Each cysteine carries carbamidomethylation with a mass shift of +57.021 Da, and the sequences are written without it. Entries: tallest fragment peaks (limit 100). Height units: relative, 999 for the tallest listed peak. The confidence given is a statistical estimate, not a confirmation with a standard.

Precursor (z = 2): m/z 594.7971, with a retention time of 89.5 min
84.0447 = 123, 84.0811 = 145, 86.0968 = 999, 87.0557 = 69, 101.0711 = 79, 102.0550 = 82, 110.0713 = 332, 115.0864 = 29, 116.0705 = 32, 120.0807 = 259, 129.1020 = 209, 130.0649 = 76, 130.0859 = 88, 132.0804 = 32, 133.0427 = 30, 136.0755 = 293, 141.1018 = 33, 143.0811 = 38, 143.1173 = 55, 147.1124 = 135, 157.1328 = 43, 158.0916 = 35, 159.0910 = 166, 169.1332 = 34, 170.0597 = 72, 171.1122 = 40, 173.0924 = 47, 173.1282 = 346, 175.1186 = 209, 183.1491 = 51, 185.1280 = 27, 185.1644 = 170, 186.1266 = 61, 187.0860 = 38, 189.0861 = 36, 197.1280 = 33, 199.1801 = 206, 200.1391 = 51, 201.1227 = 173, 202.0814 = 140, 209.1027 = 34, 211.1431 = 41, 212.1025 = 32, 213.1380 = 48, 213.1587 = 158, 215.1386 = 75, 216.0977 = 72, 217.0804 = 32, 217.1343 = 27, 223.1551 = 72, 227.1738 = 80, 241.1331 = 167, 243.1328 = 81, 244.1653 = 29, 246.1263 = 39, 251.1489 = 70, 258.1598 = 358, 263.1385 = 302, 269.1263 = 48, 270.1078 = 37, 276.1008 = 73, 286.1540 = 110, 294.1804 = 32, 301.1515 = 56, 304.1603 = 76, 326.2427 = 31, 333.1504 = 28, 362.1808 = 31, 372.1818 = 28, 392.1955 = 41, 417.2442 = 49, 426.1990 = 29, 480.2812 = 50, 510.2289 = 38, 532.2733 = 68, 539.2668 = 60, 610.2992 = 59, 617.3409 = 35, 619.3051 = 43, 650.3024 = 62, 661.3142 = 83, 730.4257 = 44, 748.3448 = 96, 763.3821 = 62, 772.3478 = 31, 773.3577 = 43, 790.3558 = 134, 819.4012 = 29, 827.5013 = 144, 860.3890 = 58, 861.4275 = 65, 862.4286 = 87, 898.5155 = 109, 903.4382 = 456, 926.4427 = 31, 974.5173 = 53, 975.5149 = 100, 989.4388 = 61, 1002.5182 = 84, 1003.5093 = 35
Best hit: WVLEEVEER 0.99
Modifications: none | Calculated mass: 1187.5823 Da | Matched intensity: 31% | Taxon: Mus musculus | Precursor neutral mass: 1187.580 Da | Order taken from the database: V6-E7
Assigned peaks: 84.0447 [E-H2O immonium] | 86.0968 [L/I immonium] | 102.0550 [E immonium] | 158.0916 [y1-NH3] | 159.0910 [W immonium] | 175.1186 [y1] | 258.1598 [a2] | 286.1540 [b2] | 304.1603 [y2] | 532.2733 [y4] | 661.3142 [y5] | 772.3478 [y6-H2O] | 790.3558 [y6] | 903.4382 [y7] | 1002.5182 [y8]

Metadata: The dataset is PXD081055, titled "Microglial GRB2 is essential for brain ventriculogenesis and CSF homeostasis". Derived from Mus musculus. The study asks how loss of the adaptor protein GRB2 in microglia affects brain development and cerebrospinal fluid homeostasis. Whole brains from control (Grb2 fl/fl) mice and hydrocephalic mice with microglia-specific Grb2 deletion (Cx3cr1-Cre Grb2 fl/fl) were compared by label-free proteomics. Sample conditions: material: whole brain; genotype: microglia-specific Grb2 knockout (Cx3cr1-Cre Grb2 fl/fl); health: hydrocephalus. Proteolytic enzyme: trypsin. Data were collected with HCD fragmentation on Q Exactive Plus.